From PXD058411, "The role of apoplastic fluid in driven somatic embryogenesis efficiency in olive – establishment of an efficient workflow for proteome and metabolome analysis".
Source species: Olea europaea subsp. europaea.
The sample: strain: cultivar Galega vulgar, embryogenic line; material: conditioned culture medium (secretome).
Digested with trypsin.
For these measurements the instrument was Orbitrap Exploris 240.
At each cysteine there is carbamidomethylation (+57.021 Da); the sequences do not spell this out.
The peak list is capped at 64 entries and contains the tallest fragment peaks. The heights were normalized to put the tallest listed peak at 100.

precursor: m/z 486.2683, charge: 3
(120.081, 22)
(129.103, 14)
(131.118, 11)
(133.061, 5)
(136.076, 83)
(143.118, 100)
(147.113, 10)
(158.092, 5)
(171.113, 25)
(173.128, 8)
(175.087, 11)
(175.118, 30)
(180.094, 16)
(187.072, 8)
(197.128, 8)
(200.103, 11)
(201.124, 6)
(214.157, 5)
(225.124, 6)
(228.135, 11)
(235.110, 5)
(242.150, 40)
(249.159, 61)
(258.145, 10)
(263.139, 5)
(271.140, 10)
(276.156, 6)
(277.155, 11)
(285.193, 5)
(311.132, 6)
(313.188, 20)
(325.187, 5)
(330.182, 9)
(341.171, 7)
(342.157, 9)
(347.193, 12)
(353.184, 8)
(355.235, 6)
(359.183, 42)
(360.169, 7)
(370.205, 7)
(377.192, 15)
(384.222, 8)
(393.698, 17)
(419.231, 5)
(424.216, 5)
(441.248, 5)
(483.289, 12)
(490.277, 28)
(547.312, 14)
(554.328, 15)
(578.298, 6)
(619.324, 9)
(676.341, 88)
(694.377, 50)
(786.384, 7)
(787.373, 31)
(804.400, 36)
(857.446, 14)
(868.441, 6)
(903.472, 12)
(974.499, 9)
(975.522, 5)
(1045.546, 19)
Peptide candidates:
1. GILQAAVQGELW(ox)R [0.90]
Monoisotopic mass: 1455.7834 Da | Error: -0.2 ppm | Share of listed intensity explained: 58% | Bonds covered: 10 of 12 | Order not shown by the fragments: G1-I2, L3-Q4
Ions assigned: {"175.118": "y1", "377.192": "y2", "490.277": "y3", "619.324": "y4", "676.341": "y5", "804.400": "y6", "903.472": "y7", "974.499": "y8", "1045.546": "y9", "171.113": "b2", "483.289": "b5", "554.328": "b6", "158.092": "y1-NH3", "359.183": "y2-H2O", "360.169": "y2-NH3", "786.384": "y6-H2O", "787.373": "y6-NH3", "393.698": "y6-H2O²⁺", "578.298": "y10-H2O²⁺", "143.118": "a2", "187.072": "internal GE", "200.103": "internal QA", "214.157": "internal LQ-CO", "228.135": "internal VQ", "242.150": "internal LQ", "271.140": "internal QAA", "313.188": "internal LQA", "355.235": "internal ILQ", "370.205": "internal QAAV", "384.222": "internal LQAA"}